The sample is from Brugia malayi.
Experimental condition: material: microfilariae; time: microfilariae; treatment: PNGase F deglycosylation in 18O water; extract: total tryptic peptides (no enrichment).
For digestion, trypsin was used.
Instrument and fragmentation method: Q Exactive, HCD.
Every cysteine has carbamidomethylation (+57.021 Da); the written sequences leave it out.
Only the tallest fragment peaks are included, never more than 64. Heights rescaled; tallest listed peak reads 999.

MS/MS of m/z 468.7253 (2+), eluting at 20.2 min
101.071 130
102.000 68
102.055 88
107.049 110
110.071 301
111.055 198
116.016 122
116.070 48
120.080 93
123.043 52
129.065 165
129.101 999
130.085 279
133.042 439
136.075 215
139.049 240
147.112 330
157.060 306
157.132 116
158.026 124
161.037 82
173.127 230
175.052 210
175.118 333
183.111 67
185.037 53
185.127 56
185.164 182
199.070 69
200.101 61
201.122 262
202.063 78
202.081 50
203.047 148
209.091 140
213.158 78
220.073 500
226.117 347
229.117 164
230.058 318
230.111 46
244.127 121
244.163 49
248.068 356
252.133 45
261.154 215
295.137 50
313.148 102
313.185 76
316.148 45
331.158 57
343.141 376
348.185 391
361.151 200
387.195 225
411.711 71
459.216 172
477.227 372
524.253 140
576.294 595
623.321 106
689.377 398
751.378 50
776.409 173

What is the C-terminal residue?
Lysine, i.e. K.

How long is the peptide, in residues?
Residues: 8.

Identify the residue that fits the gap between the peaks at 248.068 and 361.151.
Spacing 113.083 -> leucine or isoleucine (L/I), residue mass 113.084.

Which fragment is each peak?
147.11: y1 +K; 261.15: y2 +N; 348.19: y3 +S; 477.23: y4 +E; 576.29: y5 +V; 689.38: y6 +I; 776.41: y7 +S; 248.07: b2 +CS; 361.15: b3 +I; 129.10: y1-18; 130.09: y1-17; 244.13: y2-17; 331.16: y3-17; 459.22: y4-18; 230.11: y4-18^2+; 230.06: b2-18; 343.14: b3-18; 133.04: a1; 220.07: a2; 173.13: SI-28 internal; 183.11: SI-18 internal; 185.16: IV-28 internal; 201.12: SI internal; 202.08: SN internal; 213.16: IV internal; 229.12: VE internal; 316.15: VES internal; 102.06: immonium E

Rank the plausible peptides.
CSIVESNK
Confidence in the match: 99%
Also possible: none

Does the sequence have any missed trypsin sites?
None present.

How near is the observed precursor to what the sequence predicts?
Error in ppm: -2.3 (calculated m/z 468.7264).

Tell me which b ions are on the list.
b2 and b3.

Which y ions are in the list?
y1, y2, y3, y4, y5, y6 and y7.